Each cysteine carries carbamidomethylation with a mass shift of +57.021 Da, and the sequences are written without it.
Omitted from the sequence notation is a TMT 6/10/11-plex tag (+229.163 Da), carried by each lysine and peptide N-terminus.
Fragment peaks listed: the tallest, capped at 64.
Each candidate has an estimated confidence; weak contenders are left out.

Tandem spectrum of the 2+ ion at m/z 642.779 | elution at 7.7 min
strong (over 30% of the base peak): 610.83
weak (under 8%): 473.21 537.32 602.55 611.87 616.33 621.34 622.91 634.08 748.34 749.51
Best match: ECNDNTM(+15.99)R
Confidence: about even, 60%
Precursor neutral mass: 1283.543 Da
Assigned peaks: y4 537.32 | b3-NH3 616.33

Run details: Sample origin: Homo sapiens. Sample details: fraction: 2. Enzyme: trypsin. Acquisition details: instrument Orbitrap Fusion Lumos, fragmentation CID. Expect fragment mass errors of up to 0.5 m/z.